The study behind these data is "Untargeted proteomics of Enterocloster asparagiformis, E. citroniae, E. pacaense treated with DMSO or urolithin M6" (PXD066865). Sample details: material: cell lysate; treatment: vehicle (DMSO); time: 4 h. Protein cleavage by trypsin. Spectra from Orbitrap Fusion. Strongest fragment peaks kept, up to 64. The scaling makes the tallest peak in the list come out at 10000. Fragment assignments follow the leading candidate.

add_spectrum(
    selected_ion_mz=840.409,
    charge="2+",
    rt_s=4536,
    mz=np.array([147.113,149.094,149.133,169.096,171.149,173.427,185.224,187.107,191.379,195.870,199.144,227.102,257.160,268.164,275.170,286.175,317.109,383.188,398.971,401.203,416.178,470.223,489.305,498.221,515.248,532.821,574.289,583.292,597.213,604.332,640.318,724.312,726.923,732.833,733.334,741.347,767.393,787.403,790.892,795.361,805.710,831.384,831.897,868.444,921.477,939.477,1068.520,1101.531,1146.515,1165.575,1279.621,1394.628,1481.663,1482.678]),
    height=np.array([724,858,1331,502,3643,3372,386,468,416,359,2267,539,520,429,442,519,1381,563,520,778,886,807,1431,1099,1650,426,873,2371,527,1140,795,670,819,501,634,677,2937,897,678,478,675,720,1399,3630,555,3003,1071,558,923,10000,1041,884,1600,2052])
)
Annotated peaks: y(1) 147.113 | y(2) 275.170 | y(4) 489.305 | y(5) 604.332 | y(6) 767.393 | y(7) 868.444 | y(8) 939.477 | y(9) 1068.520 | y(10) 1165.575 | y(10)²⁺ 583.292 | y(11) 1279.621 | y(11)²⁺ 640.318 | y(12) 1394.628 | y(13) 1481.663 | b(2) 199.144 | b(3) 286.175 | b(4) 401.203 | b(5) 515.248 | b(7) 741.347 | y(2)-H2O 257.160 | y(8)-H2O 921.477 | y(10)-H2O²⁺ 574.289 | y(13)-NH3²⁺ 732.833 | b(3)-H2O 268.164 | b(4)-H2O 383.188 | b(5)-NH3 498.221 | b(7)-NH3 724.312 | b(8)-NH3 795.361 | a(2) 171.149 | p-NH3²⁺ 831.897 | internal VS-H2O 169.096 | internal VS 187.107 | internal PE 227.102 | internal SDN 317.109 | internal VSDN 416.178 | y(13)-NH3²⁺ isotope 733.334 | y(13) isotope 1482.678
Sequences that fit: {"VVSDNPEATYDTLQK": 0.99}
PTMs: none; Chemical formula: C72H114N18O28; Monoisotopic mass: 1678.8050 Da; From protein: Chaperone protein ClpB (clpB, A0ABV1D325); Organism: Enterocloster hominis; Neutral mass: 1678.803 Da